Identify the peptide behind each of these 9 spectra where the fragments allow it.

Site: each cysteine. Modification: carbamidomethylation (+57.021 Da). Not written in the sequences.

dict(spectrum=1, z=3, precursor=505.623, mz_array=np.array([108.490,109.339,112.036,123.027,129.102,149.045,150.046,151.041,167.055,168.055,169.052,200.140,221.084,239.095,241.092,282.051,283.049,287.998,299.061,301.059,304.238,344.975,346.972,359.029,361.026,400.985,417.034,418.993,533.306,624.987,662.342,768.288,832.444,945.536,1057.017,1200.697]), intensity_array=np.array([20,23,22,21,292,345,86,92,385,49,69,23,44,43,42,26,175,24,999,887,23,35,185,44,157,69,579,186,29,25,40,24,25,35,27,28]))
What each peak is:
y4 533.306
y5 662.342
y7 832.444
y8 945.536
y11 1200.697
b2 200.140
Peptide matches:
1. AKDGVVLAVEEKTR	strong, 90%

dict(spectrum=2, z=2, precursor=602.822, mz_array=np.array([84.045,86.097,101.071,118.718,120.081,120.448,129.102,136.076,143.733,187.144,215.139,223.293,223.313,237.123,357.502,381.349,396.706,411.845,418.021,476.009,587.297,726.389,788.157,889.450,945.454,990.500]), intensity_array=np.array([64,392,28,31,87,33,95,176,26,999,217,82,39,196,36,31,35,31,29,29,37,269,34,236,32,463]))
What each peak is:
y5 726.389
y6 889.450
y7 990.500
b2 215.139
a2 187.144
imm. Q-NH3 84.045
imm. L/I 86.097
imm. Q 101.071
imm. F 120.081
imm. Y 136.076
Peptide matches:
1. TLTYFQLYR	strong, 90%

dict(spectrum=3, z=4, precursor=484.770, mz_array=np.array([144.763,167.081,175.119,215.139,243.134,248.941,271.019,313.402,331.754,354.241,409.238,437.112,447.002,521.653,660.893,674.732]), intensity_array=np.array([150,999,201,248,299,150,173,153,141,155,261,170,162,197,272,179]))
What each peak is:
y1 175.119
y6++ 409.238
y10++ 660.893
Peptide matches:
1. EMIELPLRHPELFRR	weak, 60%

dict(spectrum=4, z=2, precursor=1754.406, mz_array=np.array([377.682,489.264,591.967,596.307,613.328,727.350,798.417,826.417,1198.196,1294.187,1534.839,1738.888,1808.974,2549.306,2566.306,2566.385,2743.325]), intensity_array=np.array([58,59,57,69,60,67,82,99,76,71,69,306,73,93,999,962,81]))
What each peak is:
y4 489.264
y14 1534.839
y16 1738.888
y24 2566.306
b6 613.328
y24-NH3 2549.306
b6-NH3 596.307
b8-NH3 826.417
Peptide matches:
1. VQGNTIVMVPSESLNSIGFGNLALTEAYLENVK	weak, 60%

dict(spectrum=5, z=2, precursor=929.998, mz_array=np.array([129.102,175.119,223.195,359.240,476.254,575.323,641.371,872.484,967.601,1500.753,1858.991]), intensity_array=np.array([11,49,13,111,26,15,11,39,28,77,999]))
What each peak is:
y1 175.119
y3 359.240
y9 967.601
y16++ 872.484
b14 1500.753
prec 1858.991
Peptide matches:
1. DIMSMGTRPIAVLDALR	strong, 90%

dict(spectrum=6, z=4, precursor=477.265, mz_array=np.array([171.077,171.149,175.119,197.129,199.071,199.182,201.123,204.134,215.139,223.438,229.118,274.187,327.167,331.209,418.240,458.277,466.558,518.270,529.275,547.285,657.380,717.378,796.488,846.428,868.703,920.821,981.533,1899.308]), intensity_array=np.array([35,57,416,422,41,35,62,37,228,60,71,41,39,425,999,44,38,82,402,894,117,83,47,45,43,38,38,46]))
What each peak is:
y1 175.119
y2 274.187
y3 331.209
y4 418.240
y5 547.285
y7 717.378
y8 846.428
y5-H2O 529.275
b5-H2O 518.270
a2 215.139
int(VE-CO) 201.123
int(VE) 229.118
Peptide matches:
1. ELGVHPTKVVEGIESGVR	strong, 90%

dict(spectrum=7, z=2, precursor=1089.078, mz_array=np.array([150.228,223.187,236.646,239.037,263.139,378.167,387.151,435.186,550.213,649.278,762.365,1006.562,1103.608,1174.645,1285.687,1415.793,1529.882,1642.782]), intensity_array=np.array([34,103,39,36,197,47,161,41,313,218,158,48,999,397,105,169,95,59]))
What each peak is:
y9 1006.562
y10 1103.608
y11 1174.645
y13 1415.793
b4 387.151
b5 550.213
b6 649.278
b7 762.365
y12-NH3 1285.687
int(VY) 263.139
int(DVY) 378.167
int(GDVY) 435.186
Peptide matches:
1. DGDVYVLLQAPGENGYLLLK	strong, 90%

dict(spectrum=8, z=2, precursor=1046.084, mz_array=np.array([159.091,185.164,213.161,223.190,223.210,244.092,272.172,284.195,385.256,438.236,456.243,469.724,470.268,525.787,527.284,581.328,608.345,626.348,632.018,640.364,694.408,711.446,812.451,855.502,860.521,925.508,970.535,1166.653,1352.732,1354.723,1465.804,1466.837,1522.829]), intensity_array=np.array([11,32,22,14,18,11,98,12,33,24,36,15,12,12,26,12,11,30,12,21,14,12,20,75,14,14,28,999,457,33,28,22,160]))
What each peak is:
y2 272.172
y3 385.256
y8 855.502
y9 970.535
y11 1166.653
y12 1352.732
y13 1465.804
y14 1522.829
b2 213.161
b3 284.195
b5 456.243
b7 626.348
b9 925.508
b5-H2O 438.236
b7-H2O 608.345
a2 185.164
int(AGD) 244.092
imm. W 159.091
Peptide matches:
1. LVAGDLGLWPVDAATQVIPR	very strong, 99%

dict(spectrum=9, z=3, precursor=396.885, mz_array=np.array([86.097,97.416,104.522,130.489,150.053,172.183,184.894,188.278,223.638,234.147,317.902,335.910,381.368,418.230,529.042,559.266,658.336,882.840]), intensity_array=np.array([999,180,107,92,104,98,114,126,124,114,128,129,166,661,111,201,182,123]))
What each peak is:
y2 234.147
y4 418.230
b4 559.266
b5 658.336
imm. L/I 86.097
Peptide matches:
1. RECIVLPSSK	strong, 90%

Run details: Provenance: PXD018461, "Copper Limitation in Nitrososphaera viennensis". Sample organism: Nitrososphaera viennensis EN76. Digestion: trypsin. MS/MS acquired on Q Exactive Plus. Fragments with a clear isotope pattern were recalculated as singly charged ions.